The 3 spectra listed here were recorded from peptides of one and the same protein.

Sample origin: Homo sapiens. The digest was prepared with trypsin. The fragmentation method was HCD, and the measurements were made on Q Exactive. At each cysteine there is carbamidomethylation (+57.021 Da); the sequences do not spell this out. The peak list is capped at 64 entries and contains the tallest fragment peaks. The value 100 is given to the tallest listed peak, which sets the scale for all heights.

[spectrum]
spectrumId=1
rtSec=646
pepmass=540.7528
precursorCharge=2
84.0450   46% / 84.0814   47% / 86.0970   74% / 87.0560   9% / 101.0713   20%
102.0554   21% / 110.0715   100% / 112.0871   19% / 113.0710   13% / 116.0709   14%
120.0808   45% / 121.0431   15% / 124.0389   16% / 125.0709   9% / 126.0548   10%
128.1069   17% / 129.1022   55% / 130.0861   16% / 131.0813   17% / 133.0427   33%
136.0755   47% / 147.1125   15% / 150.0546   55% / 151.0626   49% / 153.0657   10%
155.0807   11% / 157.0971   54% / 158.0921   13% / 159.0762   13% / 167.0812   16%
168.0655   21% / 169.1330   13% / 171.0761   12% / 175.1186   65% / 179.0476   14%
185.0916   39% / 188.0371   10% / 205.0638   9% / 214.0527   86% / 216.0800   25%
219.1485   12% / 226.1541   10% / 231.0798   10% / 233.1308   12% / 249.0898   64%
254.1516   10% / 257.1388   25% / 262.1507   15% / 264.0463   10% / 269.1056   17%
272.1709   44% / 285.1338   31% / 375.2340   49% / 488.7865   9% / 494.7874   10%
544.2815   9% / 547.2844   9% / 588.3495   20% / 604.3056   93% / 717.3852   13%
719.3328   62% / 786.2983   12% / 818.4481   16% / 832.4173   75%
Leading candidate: TM(ox)LDGGDLSR
Confidence in the match: near certain
Lower-ranked matches: nothing close
Fragment matches: 175.1186 y1, 262.1507 y2, 375.2340 y3, 547.2844 y5, 604.3056 y6, 719.3328 y7, 832.4173 y8, 249.0898 b2, 158.0921 y1-NH3, 185.0916 b2-CH4SO, 231.0798 b2-H2O, 86.0970 imm(L/I), 112.0871 imm(R-NH3)

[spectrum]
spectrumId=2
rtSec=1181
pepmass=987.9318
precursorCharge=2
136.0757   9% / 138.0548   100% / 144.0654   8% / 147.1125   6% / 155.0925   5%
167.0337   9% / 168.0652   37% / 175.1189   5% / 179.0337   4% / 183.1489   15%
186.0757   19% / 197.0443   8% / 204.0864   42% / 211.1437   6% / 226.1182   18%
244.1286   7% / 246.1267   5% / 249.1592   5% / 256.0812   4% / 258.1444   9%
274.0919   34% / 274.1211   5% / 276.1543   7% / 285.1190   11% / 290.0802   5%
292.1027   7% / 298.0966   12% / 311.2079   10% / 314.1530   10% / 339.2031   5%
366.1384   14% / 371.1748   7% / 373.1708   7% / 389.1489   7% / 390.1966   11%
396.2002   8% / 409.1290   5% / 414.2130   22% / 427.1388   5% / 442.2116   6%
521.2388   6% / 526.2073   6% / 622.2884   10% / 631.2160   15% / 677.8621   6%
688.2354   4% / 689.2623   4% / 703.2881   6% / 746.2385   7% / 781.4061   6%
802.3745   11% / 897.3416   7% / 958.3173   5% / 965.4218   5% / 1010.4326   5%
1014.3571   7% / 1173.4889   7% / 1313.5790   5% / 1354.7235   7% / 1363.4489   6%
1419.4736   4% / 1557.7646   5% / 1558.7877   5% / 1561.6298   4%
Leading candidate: YLHCEVYLCDTMNEK
Confidence in the match: near certain
Lower-ranked matches: nothing close
Fragment matches: 147.1125 y1, 276.1543 y2, 390.1966 y3, 521.2388 y4, 622.2884 y5, 897.3416 y7, 1010.4326 y8, 1173.4889 y9, 1561.6298 y12, 414.2130 b3, 703.2881 b5, 965.4218 b7, 258.1444 y2-H2O, 373.1708 y3-NH3, 396.2002 b3-H2O, 249.1592 a2, 136.0757 imm(Y)

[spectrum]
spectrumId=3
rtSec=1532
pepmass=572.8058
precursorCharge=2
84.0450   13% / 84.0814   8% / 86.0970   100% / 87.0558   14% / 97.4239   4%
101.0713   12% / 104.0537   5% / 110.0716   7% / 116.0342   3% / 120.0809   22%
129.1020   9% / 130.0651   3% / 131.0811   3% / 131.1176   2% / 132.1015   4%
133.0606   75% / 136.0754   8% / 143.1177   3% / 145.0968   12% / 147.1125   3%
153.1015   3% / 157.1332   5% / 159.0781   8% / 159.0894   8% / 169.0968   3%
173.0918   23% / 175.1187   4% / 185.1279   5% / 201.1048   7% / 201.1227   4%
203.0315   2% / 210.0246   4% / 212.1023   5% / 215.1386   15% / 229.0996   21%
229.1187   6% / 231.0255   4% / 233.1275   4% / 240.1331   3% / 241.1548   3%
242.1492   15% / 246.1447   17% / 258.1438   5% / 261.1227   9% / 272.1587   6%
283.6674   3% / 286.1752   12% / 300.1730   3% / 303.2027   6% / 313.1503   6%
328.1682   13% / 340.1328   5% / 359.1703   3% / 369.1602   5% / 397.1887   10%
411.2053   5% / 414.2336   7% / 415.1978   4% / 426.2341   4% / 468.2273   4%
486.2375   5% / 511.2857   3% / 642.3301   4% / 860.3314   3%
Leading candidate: TALQPMVSALN
Confidence in the match: near certain
Lower-ranked matches: nothing close
Fragment matches: 133.0606 y1, 246.1447 y2, 173.0918 b2, 286.1752 b3, 414.2336 b4, 511.2857 b5, 642.3301 b6, 116.0342 y1-NH3, 229.1187 y2-NH3, 145.0968 a2, 157.1332 int(AL-CO), 185.1279 int(AL), 201.1048 int(PM-CO), 229.0996 int(PM), 240.1331 int(VSA-H2O), 242.1492 int(LQ), 258.1438 int(VSA), 272.1587 int(SAL), 328.1682 int(PMV), 415.1978 int(PMVS), 486.2375 int(PMVSA), 84.0450 imm(Q-NH3), 86.0970 imm(L/I), 87.0558 imm(N), 101.0713 imm(Q), 104.0537 imm(M)

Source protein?
Uromodulin (UMOD, P07911).

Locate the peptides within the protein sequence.
TALQPMVSALN (437-447), TMLDGGDLSR (489-498), YLHCEVYLCDTMNEK (563-577).

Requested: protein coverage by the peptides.
6% of the protein: 36 of 640 residues.